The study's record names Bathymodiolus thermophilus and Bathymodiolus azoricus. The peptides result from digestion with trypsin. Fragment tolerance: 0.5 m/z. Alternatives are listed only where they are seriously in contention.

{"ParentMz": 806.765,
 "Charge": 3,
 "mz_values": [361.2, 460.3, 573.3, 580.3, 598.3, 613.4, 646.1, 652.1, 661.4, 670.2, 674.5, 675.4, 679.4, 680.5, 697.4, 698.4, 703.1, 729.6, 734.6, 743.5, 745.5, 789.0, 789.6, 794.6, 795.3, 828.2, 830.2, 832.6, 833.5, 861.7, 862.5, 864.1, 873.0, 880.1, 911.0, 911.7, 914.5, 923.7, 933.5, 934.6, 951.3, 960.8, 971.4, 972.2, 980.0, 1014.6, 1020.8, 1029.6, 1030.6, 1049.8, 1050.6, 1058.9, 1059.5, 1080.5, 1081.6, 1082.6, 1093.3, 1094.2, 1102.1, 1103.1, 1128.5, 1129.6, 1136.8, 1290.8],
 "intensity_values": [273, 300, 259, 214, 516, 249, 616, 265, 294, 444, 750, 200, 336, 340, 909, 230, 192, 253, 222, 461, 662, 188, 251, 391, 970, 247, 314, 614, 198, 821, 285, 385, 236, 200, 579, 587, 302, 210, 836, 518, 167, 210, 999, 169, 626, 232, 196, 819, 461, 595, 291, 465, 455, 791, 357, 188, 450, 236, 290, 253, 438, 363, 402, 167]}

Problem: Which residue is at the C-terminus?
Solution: Residue: lysine (K).

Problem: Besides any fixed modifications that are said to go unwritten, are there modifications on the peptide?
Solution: No modifications to list.

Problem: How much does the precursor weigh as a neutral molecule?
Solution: Applying (m/z − 1.00728) × 3 yields 2417.273 Da.

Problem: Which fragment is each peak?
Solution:
* 361.2 = y3
* 460.3 = y4
* 573.3 = y5
* 580.3 = b6-H2O
* 598.3 = b6
* 613.4 = b12++
* 646.1 = y12++
* 670.2 = b13++
* 674.5 = y6
* 675.4 = y6 isotope
* 697.4 = b7
* 698.4 = b7 isotope
* 703.1 = y13++
* 734.6 = b14-H2O++
* 743.5 = b14++
* 745.5 = y7
* 832.6 = y8
* 833.5 = y8 isotope
* 861.7 = y16++
* 864.1 = b17-H2O++
* 873.0 = b17++
* 911.0 = y17++
* 923.7 = b18++
* 933.5 = y9
* 934.6 = y9 isotope
* 960.8 = y18++
* 980.0 = b19++
* 1014.6 = b10
* 1020.8 = b20-H2O++
* 1029.6 = b20++
* 1058.9 = y20++
* 1080.5 = y10
* 1081.6 = y10 isotope
* 1102.1 = y21++
* 1128.5 = b11
* 1129.6 = b11 isotope
* 1136.8 = b22++
* 1290.8 = y12

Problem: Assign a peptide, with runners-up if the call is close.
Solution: NTSPVVVDTTNPLFTSATIVDVK (confidence 0.99)

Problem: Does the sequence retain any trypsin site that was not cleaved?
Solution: No missed sites.